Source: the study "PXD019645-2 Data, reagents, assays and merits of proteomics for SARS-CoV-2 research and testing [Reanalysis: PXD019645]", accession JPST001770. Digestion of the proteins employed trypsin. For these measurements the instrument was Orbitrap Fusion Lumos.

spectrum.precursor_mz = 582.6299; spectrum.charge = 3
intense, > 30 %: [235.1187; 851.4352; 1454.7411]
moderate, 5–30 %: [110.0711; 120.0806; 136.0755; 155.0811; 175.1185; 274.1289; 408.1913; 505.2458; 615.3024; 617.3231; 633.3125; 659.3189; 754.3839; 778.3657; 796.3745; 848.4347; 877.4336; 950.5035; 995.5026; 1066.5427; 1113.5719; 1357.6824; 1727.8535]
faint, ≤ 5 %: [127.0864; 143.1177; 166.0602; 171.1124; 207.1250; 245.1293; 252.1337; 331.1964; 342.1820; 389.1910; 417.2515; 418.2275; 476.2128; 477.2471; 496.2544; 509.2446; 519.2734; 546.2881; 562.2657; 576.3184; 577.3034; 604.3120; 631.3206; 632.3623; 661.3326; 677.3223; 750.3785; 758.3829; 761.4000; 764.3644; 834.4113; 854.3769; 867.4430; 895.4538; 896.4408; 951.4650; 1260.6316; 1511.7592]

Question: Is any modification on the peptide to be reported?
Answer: No reportable modification.

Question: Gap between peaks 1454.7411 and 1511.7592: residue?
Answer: For a gap of 57.0181, the match is glycine (G), with residue mass 57.0215.

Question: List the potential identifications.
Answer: HPGPPFYVPHAEIER
Match confidence: 0.99

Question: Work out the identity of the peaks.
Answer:
- 851.44: y7
- 1454.74: y12
- 235.12: b2
- 754.38: y6
- 617.32: y5
- 110.07: imm. H
- 1357.68: y11
- 136.08: imm. Y
- 633.31: b6
- 778.37: b7-H2O
- 796.37: b7
- 615.30: b6-H2O
- 120.08: imm. F
- 1113.57: y9
- 877.43: b8-H2O
- 155.08: int. PG
- 175.12: y1
- 505.25: int. PPFY
- 950.50: y8
- 659.32: int. PGPPFY
- 274.13: b3-H2O
- 408.19: int. PFY
- 127.09: int. PG-CO
- 604.31: int. PPFYV
- 546.29: y4
- 1260.63: y10
- 1511.76: y13
- 496.25: int. PGPPF
- 834.41: y7-NH3
- 895.45: b8
- 389.19: b4
- 207.13: a2
- 252.13: int. PGP
- 245.13: int. PF
- 342.18: int. PPF
- 677.32: int. PHAEIE

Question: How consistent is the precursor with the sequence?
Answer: Theoretical m/z = 582.6301, thus error = -0.4 ppm.

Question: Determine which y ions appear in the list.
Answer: y1, y4, y5, y6, y7, y8, y9, y10, y11, y12 and y13.